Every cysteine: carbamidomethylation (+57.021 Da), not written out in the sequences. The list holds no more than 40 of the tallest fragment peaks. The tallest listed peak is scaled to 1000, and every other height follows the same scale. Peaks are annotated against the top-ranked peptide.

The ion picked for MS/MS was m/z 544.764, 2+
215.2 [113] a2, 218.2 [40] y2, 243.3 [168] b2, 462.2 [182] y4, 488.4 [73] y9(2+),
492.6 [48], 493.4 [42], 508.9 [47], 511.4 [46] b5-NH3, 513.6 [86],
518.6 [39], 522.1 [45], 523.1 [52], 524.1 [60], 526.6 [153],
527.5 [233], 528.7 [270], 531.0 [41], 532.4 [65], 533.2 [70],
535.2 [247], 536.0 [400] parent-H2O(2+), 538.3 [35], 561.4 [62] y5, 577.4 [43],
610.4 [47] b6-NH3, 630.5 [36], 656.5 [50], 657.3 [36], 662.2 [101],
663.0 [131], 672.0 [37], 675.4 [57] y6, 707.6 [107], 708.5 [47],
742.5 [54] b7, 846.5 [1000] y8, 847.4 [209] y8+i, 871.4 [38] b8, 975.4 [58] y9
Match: LEGNNVDEAK (99%)
Share of listed intensity explained: 55% | Backbone bonds with an ion: 7 of 9

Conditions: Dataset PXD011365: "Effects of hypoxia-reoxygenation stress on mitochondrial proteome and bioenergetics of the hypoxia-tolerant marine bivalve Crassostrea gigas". Source species: Magallana gigas. The sample: material: gill mitochondria; extract: phosphoprotein-enriched mitochondrial proteins. Cleaved with trypsin. Fragment masses are of low resolution, good to about 0.5 m/z.